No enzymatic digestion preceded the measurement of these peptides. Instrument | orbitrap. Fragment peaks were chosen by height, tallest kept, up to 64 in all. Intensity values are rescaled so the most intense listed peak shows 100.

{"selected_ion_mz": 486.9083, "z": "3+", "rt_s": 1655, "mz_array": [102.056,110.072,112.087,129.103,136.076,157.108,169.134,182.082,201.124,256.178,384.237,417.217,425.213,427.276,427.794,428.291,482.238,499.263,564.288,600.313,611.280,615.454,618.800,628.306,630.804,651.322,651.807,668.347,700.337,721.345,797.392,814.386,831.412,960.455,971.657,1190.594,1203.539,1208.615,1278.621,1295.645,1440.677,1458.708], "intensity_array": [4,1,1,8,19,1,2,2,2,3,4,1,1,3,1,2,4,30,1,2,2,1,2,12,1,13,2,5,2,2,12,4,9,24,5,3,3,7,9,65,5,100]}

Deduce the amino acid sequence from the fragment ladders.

The precursor at m/z 486.9083 with charge 3+ has a neutral mass of 1457.703 Da.

y ions: C-terminus first, starting mass water plus a proton (19.018):
y1 182.082: +163.064 = Y
y3 425.213: +243.131 = a gap (could be D + K, or R + S, in either order)
y5 668.347: +243.134 = a gap (could be D + K, or R + S, in either order)
y6 831.412: +163.065 = Y
y7 960.455: +129.043 = E
y9 1203.539: +243.084 = a gap (could be D + Q, or E + N, or G + W, in either order)
From the final y ion to the whole peptide (MH+): 255.17 = a gap (could be R + V, in either order)

b ions read from the N-terminal end; the starting point is a proton (1.007):
b2 256.178: +255.171 = a gap (could be R + V, in either order)
b3 384.237: +128.059 = Q
b4 499.263: +115.026 = D
b5 628.306: +129.043 = E
b? 1190.594: +562.288 = an unresolved gap
The gap from the last b ion to the whole peptide (MH+, less water) is 250.11, which corresponds to a gap (could be S + Y, in either order)

b 1190.594 plus y 425.213 differs from the neutral mass plus two protons by 156.09 = R
b 1190.594 plus y 182.082 differs from the neutral mass plus two protons by 87.04 = S

So far the sequence reads <255.171>QDEY<243.134>RSY, with masses in place of the unread parts.

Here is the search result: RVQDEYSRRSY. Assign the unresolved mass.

255.171: RV, 255.170 by calculation
243.134: SR, 243.133 by calculation
Calculated mass 1457.701 Da; observed 1457.703 Da.

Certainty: 0.99
What each peak is:
y1 182.082
y3 425.213
y5 668.347
y6 831.412
y7 960.455
y9 1203.539
y10++ 651.807
b2 256.178
b3 384.237
b4 499.263
b5 628.306
b9 1190.594
y4-NH3 564.288
y5-NH3 651.322
y6-NH3 814.386
b4-NH3 482.238
b5-NH3 611.280
b10-NH3++ 630.804
a5 600.313
parent 1458.708
immonium E 102.056
immonium R-NH3 112.087
immonium Y 136.076